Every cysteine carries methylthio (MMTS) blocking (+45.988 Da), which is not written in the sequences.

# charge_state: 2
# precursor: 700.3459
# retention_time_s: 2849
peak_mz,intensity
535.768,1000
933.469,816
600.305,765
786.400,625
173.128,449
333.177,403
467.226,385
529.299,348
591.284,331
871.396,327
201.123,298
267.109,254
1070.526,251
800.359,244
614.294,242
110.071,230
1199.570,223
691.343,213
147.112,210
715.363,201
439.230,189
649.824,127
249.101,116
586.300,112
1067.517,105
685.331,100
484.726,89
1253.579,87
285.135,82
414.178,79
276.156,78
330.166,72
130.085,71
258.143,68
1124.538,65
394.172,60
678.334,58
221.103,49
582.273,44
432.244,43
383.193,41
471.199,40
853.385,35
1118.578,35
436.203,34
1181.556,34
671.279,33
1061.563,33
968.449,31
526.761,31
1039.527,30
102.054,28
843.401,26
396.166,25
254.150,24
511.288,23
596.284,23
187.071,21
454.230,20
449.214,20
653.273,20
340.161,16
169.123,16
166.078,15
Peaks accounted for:
m/z 147.112: y1+ +K
m/z 276.156: y2+ +E
m/z 333.177: y3+ +G
m/z 432.244: y4+ +V
m/z 529.299: y5+ +P
m/z 715.363: y7+ +DA
m/z 786.400: y8+ +A
m/z 933.469: y9+ +F
m/z 1070.526: y10+ +H
m/z 535.768: y10++
m/z 1199.570: y11+ +E
m/z 649.824: y12++ +V
m/z 201.123: b2+ +TV
m/z 330.166: b3+ +E
m/z 467.226: b4+ +H
m/z 614.294: b5+ +F
m/z 685.331: b6+ +A
m/z 800.359: b7+ +D
m/z 871.396: b8+ +A
m/z 436.203: b8++
m/z 968.449: b9+ +P
m/z 484.726: b9++
m/z 1067.517: b10+ +V
m/z 1124.538: b11+ +G
m/z 1253.579: b12+ +E
m/z 130.085: y1-NH3+
m/z 258.143: y2-H2O+
m/z 511.288: y5-H2O+
m/z 526.761: y10-H2O++
m/z 1181.556: y11-H2O+
m/z 591.284: y11-H2O++
m/z 449.214: b4-H2O+
m/z 596.284: b5-H2O+
m/z 853.385: b8-H2O+
m/z 173.128: a2+
m/z 439.230: a4+
m/z 586.300: a5+
m/z 843.401: a8+
m/z 1039.527: a10+
m/z 691.343: precursor-H2O++
m/z 187.071: int(AD)
m/z 254.150: int(PVG)
m/z 267.109: int(EH)
m/z 285.135: int(HF)
m/z 383.193: int(DAPV)
m/z 396.166: int(EHF-H2O)
m/z 414.178: int(EHF)
m/z 471.199: int(HFAD)
m/z 102.054: immonium E
m/z 110.071: immonium H
Peptide candidates:
* TVEHFADAPVGEK - 99%
Modifications: none
Precursor error: -0.5 ppm
Share of listed intensity explained: 87%
Backbone bonds with an ion: 12 of 12
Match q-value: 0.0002
Protein's organism: Heligmosomoides polygyrus
Order taken from the database: none

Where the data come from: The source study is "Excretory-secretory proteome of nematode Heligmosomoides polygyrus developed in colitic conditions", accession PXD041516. The origin of the sample is Heligmosomoides polygyrus bakeri. Recorded for this sample: material: excretory-secretory products; time: L4 stage (6 days post infection). Protein cleavage by trypsin. These spectra were measured on LTQ Orbitrap Elite.